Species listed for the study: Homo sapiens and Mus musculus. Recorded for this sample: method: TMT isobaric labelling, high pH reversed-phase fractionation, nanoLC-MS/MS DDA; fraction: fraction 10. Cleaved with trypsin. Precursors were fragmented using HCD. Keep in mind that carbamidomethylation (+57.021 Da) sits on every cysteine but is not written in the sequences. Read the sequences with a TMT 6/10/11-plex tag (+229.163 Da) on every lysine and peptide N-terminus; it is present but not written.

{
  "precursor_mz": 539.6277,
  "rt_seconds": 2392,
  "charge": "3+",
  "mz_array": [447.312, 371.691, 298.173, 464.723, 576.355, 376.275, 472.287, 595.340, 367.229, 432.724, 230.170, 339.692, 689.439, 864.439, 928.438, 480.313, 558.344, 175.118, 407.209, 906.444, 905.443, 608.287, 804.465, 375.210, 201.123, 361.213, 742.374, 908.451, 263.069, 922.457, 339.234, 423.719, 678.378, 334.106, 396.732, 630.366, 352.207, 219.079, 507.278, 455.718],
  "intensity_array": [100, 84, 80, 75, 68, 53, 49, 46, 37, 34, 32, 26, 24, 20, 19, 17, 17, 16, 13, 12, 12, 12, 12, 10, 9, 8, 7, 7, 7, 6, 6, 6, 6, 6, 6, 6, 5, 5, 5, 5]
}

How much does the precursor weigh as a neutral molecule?
With 1.00728 as the proton mass, (m/z − 1.00728) × 3 = 1615.861 Da.

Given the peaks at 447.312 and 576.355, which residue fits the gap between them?
The peaks are 129.043 apart, matching glutamate (E) with residue mass 129.043.

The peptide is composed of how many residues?
Its length is 10 residues.

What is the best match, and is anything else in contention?
HLDM(+15.99)ADLEAK (confidence 99%)

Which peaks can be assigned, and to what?
219.079 int M(+15.99)A, 230.170 tag ion, 263.069 int DM(+15.99), 298.173 b3 2+, 334.106 int DM(+15.99)A, 339.234 a1, 367.229 b1, 371.691 b4 2+, 376.275 y1, 407.209 b5 2+, 447.312 y2, 455.718 b6-H2O 2+, 464.723 b6 2+, 480.313 b2, 558.344 y3-H2O, 576.355 y3, 595.340 b3, 678.378 b4-CH4SO, 689.439 y4, 742.374 b4, 804.465 y5, 864.439 b6-CH4SO, 928.438 b6